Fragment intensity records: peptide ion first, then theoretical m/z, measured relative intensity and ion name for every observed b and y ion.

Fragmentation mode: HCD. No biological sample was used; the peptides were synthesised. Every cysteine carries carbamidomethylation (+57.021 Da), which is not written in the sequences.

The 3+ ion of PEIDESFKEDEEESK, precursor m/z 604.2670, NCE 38
[
147.113=68 = y1
227.103=100 = b2
234.145=73 = y2
340.187=13 = b3
363.187=16 = y3
455.214=21 = b4
492.230=14 = y4
570.756=5 = y9^2
584.256=7 = b5
614.272=7 = y10^2
621.273=14 = y5
671.288=10 = b6
678.794=7 = y11^2
736.300=36 = y6
736.307=36 = y12^2
865.342=43 = y7
993.437=21 = y8
1140.505=7 = y9
1227.538=10 = y10
]

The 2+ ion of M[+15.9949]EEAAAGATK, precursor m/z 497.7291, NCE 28
[
147.113=15 = y1
248.160=8 = y2
277.085=53 = b2
376.219=20 = y4
406.128=31 = b3
447.256=40 = y5
477.165=8 = b4
518.293=43 = y6
589.330=79 = y7
718.373=100 = y8
847.416=17 = y9
]

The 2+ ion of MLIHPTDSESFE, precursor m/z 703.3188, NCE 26
[
148.060=72 = y1
245.132=12 = b2
295.129=100 = y2
358.216=2 = b3
382.161=13 = y3
404.705=1 = b7^2
448.221=2 = b8^2
495.275=36 = b4
511.203=1 = y4
512.742=9 = b9^2
556.258=19 = b10^2
592.328=1 = b5
629.792=3 = b11^2
693.375=4 = b6
808.402=14 = b7
895.434=9 = b8
911.363=6 = y8
1024.477=44 = b9
1048.422=3 = y9
1111.509=97 = b10
1161.506=4 = y10
1258.577=20 = b11
1274.590=1 = y11
]

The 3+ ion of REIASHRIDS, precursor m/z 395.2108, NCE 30
[
106.050=14 = y1
221.077=9 = y2
235.640=3 = b4^2
279.156=1 = b5^2
286.151=51 = b2
314.164=40 = y5^2
347.685=3 = b6^2
357.680=19 = y6^2
393.199=4 = y7^2
399.235=100 = b3
425.736=38 = b7^2
449.741=3 = y8^2
470.272=57 = b4
482.278=4 = b8^2
490.262=44 = y4
539.791=36 = b9^2
557.304=30 = b5
627.321=52 = y5
694.363=2 = b6
714.353=45 = y6
785.390=12 = y7
]

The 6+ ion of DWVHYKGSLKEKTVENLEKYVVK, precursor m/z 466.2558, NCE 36
[
147.113=100 = y1
173.128=28 = y3^2
246.181=40 = y2
254.660=7 = y4^2
296.145=4 = b7^3
302.114=22 = b2
318.708=6 = y5^2
345.250=20 = y3
383.229=4 = y6^2
439.771=9 = y7^2
483.949=3 = y12^3
491.261=24 = b12^3
496.792=11 = y8^2
508.313=33 = y4
561.314=10 = y9^2
600.981=5 = b15^3
610.848=6 = y10^2
636.408=12 = y5
655.374=9 = y17^3
661.372=7 = y11^2
765.451=12 = y6
]

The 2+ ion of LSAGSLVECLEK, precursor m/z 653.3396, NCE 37
[
147.113=49 = y1
201.123=93 = b2
276.155=27 = y2
329.182=19 = b4
389.239=24 = y3
416.214=14 = b5
549.270=86 = y4
678.313=100 = y5
777.381=86 = y6
890.465=45 = y7
977.497=23 = y8
1034.519=66 = y9
1105.556=51 = y10
1192.588=39 = y11
]